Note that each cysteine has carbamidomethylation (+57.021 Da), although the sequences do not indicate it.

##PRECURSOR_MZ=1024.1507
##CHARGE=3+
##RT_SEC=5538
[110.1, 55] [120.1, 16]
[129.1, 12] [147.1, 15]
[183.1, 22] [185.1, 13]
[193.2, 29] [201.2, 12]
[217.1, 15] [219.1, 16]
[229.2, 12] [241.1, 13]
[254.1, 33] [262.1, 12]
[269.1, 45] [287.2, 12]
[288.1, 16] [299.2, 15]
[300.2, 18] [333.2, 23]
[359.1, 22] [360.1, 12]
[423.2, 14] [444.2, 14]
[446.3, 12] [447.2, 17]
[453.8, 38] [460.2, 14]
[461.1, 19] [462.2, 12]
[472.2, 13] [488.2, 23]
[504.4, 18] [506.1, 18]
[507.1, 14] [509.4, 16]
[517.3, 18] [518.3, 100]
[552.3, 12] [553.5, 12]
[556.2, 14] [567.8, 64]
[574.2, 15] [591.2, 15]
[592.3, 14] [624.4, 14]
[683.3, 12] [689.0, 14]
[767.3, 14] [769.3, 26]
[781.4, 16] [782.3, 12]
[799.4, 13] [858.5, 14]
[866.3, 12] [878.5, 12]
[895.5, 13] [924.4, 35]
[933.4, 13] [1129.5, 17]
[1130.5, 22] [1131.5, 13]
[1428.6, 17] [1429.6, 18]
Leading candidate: HMTADAAAHEVIEGQATALEELDDEYLK
Est. probability: 99%
Other possibilities: n/a
Calculated monoisotopic mass: 3069.4237 Da
Share of listed intensity explained: 39%
Bonds covered: 13 of 27
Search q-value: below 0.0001
Peak identities: 518.3 b10++, 567.8 b11++, 110.1 immonium H, 269.1 b2, 453.8 b9++, 769.3 b8, 781.4 b15++, 147.1 y1, 624.4 b12++, 689.0 b13++, 423.2 y3, 858.5 b17-H2O++, 556.2 b5, 241.1 a2, 895.5 y7, 878.5 y7-NH3 or a9, 552.3 y4, 129.1 y1-H2O

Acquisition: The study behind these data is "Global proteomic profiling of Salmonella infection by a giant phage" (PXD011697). The sample material stems from Salmonella phage SPN3US. Conditions of this sample: material: cells; medium: M9CA medium with glucose. Protein digestion was performed with trypsin. Instrument = Orbitrap Fusion Lumos. Expect fragment mass errors of up to 0.5 m/z.